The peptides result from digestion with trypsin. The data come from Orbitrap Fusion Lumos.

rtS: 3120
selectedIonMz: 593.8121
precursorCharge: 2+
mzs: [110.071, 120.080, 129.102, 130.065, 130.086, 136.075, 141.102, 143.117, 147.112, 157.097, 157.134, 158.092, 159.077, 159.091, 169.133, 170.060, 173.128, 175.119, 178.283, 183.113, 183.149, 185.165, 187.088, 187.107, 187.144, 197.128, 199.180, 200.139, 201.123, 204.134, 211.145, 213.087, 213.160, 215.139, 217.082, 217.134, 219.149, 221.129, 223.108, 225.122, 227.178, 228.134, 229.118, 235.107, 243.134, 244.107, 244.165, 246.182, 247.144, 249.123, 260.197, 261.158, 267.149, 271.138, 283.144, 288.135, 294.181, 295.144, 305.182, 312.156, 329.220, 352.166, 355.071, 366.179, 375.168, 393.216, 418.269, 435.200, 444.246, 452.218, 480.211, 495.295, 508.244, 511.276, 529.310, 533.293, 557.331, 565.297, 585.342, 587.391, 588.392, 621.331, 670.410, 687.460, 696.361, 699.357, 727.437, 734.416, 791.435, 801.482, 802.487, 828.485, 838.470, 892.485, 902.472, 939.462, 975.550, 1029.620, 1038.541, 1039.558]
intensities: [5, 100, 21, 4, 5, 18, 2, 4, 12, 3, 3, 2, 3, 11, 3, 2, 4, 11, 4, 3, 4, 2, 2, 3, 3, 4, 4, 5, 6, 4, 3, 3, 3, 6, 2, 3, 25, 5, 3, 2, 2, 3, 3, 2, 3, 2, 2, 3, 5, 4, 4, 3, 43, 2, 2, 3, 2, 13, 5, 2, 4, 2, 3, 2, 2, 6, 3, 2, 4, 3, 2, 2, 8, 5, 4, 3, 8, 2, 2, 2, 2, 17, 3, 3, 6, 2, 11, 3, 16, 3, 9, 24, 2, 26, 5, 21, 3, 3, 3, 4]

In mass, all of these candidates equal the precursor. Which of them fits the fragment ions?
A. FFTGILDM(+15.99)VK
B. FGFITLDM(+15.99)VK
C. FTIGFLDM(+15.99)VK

Answer: A
b and y ions with a match: 10 for A, 7 for B and 7 for C.

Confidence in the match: 0.99
Assigned peaks: 147.112 [y1 +K], 246.182 [y2 +V], 393.216 [y3 +M(+15.99)], 508.244 [y4 +D], 621.331 [y5 +L], 734.416 [y6 +I], 791.435 [y7 +G], 892.485 [y8 +T], 1039.558 [y9 +F], 295.144 [b2 +FF], 129.102 [y1-H2O], 130.086 [y1-NH3], 329.220 [y3-CH4SO], 444.246 [y4-CH4SO], 557.331 [y5-CH4SO], 670.410 [y6-CH4SO], 727.437 [y7-CH4SO], 828.485 [y8-CH4SO], 975.550 [y9-CH4SO], 511.276 [y9-H2O^2+], 435.200 [b4-H2O], 267.149 [a2], 120.080 [Imm-F]